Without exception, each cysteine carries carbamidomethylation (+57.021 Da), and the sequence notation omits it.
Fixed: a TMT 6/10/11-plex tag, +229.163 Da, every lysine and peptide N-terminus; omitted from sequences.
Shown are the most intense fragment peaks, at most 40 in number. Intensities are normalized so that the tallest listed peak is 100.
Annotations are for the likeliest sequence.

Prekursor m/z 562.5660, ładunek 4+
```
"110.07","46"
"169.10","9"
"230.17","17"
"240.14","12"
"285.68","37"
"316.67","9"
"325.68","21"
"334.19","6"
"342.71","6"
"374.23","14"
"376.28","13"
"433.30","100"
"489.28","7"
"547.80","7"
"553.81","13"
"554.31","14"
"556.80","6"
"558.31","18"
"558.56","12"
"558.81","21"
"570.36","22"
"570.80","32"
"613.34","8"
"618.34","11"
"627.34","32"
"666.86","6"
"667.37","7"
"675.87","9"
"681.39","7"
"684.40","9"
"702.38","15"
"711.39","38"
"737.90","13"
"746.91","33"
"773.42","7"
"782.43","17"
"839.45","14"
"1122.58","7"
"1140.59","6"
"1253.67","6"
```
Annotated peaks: 376.28 -> y1 +K, 433.30 -> y2 +G, 570.36 -> y3 +H, 285.68 -> y3++, 684.40 -> y4 +N, 342.71 -> y4++, 1140.59 -> b8, 570.80 -> b8++, 1253.67 -> b9 +I, 627.34 -> b9++, 675.87 -> b10++ +P, 711.39 -> b11++ +A, 746.91 -> b12++ +A, 782.43 -> b13++ +A, 839.45 -> b14++ +N, 334.19 -> y4-NH3++, 489.28 -> y8-NH3++, 681.39 -> b4-NH3, 1122.58 -> b8-H2O, 618.34 -> b9-H2O++, 666.86 -> b10-H2O++, 702.38 -> b11-H2O++, 737.90 -> b12-H2O++, 773.42 -> b13-H2O++, 558.31 -> prec-NH3++++, 169.10 -> PA internal, 240.14 -> PAA internal, 110.07 -> imm(H), 230.17 -> cleaved tag, 558.56 -> prec-NH3++++ 13C, 558.81 -> prec-NH3++++ 13C2, 667.37 -> b10-H2O++ 13C
Assignment: QP(ox)ARPSEEIPAAANHGK
ID confidence: 25%
Next best: something unlisted (prob. 75%)
Precursor neutral mass: 2246.235 Da

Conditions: Organism: Desulfitobacterium hafniense DCB-2. The sample: strain: DCB-2; material: cells; extract: OFF-Gel peptide fraction; fraction: 09. Protease used: trypsin. Spectra from Orbitrap Fusion Lumos, fragmentation method HCD.